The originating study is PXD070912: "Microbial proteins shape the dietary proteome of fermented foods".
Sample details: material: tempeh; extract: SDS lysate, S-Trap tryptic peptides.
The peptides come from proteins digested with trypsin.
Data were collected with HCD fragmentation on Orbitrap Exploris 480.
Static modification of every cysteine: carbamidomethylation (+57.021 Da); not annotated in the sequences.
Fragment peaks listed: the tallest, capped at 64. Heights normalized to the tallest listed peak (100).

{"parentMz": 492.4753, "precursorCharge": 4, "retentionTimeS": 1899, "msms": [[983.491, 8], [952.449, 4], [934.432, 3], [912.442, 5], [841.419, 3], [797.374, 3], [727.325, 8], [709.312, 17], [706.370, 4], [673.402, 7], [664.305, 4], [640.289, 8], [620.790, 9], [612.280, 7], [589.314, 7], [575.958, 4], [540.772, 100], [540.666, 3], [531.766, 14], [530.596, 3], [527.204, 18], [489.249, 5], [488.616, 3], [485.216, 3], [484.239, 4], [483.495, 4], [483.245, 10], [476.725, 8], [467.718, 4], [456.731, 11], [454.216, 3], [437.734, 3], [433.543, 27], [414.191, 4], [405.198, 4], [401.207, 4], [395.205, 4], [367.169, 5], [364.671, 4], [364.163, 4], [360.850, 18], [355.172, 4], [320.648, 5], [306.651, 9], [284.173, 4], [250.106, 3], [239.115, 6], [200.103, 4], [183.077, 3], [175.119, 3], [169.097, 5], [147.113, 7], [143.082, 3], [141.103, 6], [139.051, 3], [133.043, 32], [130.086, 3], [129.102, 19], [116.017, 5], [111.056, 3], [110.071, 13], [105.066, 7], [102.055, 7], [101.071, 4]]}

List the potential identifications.
THQCLSCPAASRPGCHK
Assignment confidence: 99%

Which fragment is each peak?
101.071: Imm-Q
110.071: Imm-H
111.056: b2-H2O(2+)
129.102: y1-H2O
130.086: y1-NH3
133.043: Imm-C(cam)
141.103: int(PA-CO)
143.082: int(AA)
147.113: y1
169.097: int(PA)
239.115: b2
284.173: y2
320.648: b5(2+)
360.850: y10(3+)
364.163: b6(2+)
367.169: b3
414.191: y11(3+)
456.731: y8(2+)
483.245: y9-H2O(2+)
527.204: b4
531.766: y10-H2O(2+)
540.772: y10(2+)
612.280: y11-NH3(2+)
620.790: y11(2+)
640.289: b5
664.305: y12(2+)
709.312: b6-H2O
727.325: b6
841.419: y7
912.442: y8
983.491: y9

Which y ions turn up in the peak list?
y1, y2, y7, y8, y9, y10, y11 and y12.

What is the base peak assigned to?
Peak m/z 540.772 -> y10(2+): the last 10 residues (PAASRPGCHK), charge 2+.

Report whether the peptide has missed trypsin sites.
No, none.